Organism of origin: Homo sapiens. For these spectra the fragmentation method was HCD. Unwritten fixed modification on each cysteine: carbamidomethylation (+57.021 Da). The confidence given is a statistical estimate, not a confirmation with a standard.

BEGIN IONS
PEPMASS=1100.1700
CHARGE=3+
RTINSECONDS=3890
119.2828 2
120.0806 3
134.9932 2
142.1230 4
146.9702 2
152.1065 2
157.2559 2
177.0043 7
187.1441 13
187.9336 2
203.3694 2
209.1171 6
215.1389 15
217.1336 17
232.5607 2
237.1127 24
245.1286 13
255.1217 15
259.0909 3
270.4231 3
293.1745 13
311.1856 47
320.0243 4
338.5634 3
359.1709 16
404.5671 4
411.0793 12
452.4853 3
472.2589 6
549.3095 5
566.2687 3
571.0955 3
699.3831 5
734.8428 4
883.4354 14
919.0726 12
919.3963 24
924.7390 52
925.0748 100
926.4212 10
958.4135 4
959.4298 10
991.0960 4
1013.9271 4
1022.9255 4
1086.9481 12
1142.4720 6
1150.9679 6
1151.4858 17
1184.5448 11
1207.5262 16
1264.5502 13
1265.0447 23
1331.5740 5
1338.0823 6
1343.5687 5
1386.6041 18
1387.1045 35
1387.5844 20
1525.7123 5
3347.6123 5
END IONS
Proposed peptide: GVRITPFNLQEEMEEGHFDADGNYFLNR
Certainty: high
PTMs: none
Formula: C145H212N40O47S
Calculated mass: 3297.5149 Da
Precursor mass error: -8.1 ppm
Cleavages seen: 11 of 27
Labelled peaks:
imm F	120.08
y4	549.31
y12++	734.84
y7	883.44
y17-NH3++	1013.93
y18++	1086.95
y19-NH3++	1142.47
y19++	1150.97
y10	1184.54
y20++	1207.53
y21++	1264.55
y21++ 13C	1265.04
y22++	1338.08
y23++	1386.60
y23++ 13C	1387.10
y13	1525.71